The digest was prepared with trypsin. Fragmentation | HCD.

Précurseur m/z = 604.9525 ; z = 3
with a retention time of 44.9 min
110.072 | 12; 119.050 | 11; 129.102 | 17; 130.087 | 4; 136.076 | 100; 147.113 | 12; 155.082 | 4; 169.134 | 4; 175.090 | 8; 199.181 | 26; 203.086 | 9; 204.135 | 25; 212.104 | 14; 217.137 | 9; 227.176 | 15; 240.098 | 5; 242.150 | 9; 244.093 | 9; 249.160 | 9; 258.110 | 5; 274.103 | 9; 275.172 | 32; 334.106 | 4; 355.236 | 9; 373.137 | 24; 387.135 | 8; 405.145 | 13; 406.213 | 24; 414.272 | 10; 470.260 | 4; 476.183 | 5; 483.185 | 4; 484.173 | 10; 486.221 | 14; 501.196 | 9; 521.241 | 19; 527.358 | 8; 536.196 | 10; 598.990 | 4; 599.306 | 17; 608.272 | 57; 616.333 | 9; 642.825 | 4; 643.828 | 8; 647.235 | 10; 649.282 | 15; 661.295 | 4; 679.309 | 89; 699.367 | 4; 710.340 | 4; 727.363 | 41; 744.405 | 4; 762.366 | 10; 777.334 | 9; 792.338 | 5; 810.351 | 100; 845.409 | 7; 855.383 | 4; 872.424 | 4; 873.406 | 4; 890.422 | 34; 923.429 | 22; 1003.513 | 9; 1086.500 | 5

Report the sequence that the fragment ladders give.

Precursor m/z 604.9525 at 3+ works out to 1811.836 Da neutral mass.

Series: y; read from: C-terminus; start: water plus a proton (19.018):
y1 147.113: +128.095 = K
y2 204.135: +57.022 = G
y3 275.172: +71.037 = A
y4 406.213: +131.041 = M
y5 521.241: +115.028 = D
y6 608.272: +87.031 = S
y7 679.309: +71.037 = A
y8 810.351: +131.042 = M
y9 923.429: +113.078 = L/I
y10 1086.500: +163.071 = Y
Step from the last y ion to MH+: 726.34 = a stretch of undetermined residues

Stepping through the b ions from the N-terminus, beginning from a proton (1.007):
b2 227.176: +226.169 = a mass that would fit L/I + L/I
b3 355.236: +128.060 = Q
b4 470.260: +115.024 = D
b5 599.306: +129.046 = E
b6 727.363: +128.057 = Q
b7 890.422: +163.059 = Y
b8 1003.513: +113.091 = L/I

These singly charged ions give only part of the sequence: [226.169]QDEQYLMASDMAGK. L is written for L/I.

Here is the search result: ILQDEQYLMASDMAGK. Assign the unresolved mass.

226.169 = IL (calculated 226.168)
Its calculated mass is 1811.843 Da, and the precursor gives 1811.836.

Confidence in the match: 0.99
Identified fragments: y1 (147.113) | y2 (204.135) | y3 (275.172) | y4 (406.213) | y5 (521.241) | y6 (608.272) | y7 (679.309) | y8 (810.351) | y9 (923.429) | y10 (1086.500) | b2 (227.176) | b3 (355.236) | b4 (470.260) | b5 (599.306) | b6 (727.363) | b7 (890.422) | b8 (1003.513) | y1-H2O (129.102) | y1-NH3 (130.087) | y7-H2O (661.295) | y8-H2O (792.338) | b6-NH3 (710.340) | b7-H2O (872.424) | b7-NH3 (873.406) | a2 (199.181) | a6 (699.367) | int(MA-CO) (175.090) | int(MA) (203.086) | int(EQ-H2O) (240.098) | int(LQ) (242.150) | int(QD) (244.093) | int(EQ) (258.110) | int(ASD) (274.103) | int(SDM) (334.106) | int(QDE) (373.137) | int(MASD) (405.145) | int(LQDE) (486.221) | int(QDEQ) (501.196) | int(DEQY) (536.196) | imm(Y) (136.076)